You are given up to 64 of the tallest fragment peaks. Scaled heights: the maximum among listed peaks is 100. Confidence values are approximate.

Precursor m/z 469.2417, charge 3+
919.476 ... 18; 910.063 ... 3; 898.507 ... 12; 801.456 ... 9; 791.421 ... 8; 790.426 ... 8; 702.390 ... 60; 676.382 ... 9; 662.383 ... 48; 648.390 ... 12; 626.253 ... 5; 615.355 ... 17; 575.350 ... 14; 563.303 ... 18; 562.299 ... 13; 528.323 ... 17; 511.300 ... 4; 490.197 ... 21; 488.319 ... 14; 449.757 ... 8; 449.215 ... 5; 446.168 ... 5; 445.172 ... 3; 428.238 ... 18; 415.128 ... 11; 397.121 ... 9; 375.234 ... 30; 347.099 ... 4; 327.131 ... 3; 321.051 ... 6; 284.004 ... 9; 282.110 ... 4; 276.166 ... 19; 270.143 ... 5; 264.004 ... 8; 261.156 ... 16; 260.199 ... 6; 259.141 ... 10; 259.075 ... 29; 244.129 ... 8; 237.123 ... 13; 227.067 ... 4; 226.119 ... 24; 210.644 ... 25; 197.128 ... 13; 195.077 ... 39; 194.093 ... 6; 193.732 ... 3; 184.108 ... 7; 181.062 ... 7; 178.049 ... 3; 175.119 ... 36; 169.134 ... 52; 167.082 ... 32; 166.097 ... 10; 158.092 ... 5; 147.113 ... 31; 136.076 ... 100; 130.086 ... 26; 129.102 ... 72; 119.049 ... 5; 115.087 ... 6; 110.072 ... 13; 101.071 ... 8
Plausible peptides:
1. QDTYPVSSPQKR [0.99]
PTMs: none; Bonds covered: 6 of 11; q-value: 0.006
Annotated peaks: imm Y 136.076, y6 702.390, y1 175.119, b4-H2O 490.197, y4 528.323, y5 615.355, y8 898.507, y7 801.456, y8(2+) 449.757, a1 101.071, y1-NH3 158.092, b2-NH3 227.067, y4-NH3 511.300, b3-H2O 327.131

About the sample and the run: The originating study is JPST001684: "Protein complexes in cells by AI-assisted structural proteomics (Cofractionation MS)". The sample derives from Bacillus subtilis subsp. subtilis str. 168. Peptides were produced with trypsin as the protease. Instrument | Q Exactive.